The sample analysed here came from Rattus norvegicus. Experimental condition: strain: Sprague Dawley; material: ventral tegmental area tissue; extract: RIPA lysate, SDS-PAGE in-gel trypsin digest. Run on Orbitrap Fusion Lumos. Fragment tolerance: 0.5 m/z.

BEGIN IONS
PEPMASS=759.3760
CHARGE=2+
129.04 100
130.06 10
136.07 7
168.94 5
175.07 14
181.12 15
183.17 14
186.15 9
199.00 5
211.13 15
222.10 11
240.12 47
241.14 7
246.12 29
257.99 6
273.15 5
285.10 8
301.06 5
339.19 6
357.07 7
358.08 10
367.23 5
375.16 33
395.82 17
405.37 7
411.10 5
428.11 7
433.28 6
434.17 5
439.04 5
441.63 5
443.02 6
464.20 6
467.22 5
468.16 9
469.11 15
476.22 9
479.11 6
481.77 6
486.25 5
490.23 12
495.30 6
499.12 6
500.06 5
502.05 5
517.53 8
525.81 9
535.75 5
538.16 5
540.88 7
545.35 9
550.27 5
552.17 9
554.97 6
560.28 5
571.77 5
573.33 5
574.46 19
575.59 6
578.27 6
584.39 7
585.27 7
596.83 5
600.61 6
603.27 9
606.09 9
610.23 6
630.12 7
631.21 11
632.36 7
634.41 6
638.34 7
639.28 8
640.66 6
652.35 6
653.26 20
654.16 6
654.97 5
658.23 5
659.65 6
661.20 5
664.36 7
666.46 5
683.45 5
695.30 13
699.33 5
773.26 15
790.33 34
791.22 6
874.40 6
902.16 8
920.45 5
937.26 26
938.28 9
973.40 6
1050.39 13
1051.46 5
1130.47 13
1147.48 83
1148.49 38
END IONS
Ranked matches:
1) (ac)-AEKPLFHYDEAR: 65%
2) AEK(ac)PLFHYDEAR: 35%
Localization is not certain.
Protein match: Glutathione S-transferase A6 (Gsta6, Q6AXY0)
What each peak is (top candidate): 175.07 -> y1 +R; 246.12 -> y2 +A; 375.16 -> y3 +E; 490.23 -> y4 +D; 653.26 -> y5 +Y; 790.33 -> y6 +H; 395.82 -> y6²⁺; 937.26 -> y7 +F; 469.11 -> y7²⁺; 1050.39 -> y8 +L; 525.81 -> y8²⁺; 1147.48 -> y9 +P; 574.46 -> y9²⁺; 638.34 -> y10²⁺ +K; 468.16 -> b4; 358.08 -> y3-NH3; 773.26 -> y6-NH3; 920.45 -> y7-NH3; 1130.47 -> y9-NH3; 136.07 -> imm Y; 654.16 -> y5 13C; 791.22 -> y6 13C; 938.28 -> y7 13C; 1051.46 -> y8 13C; 1148.49 -> y9 13C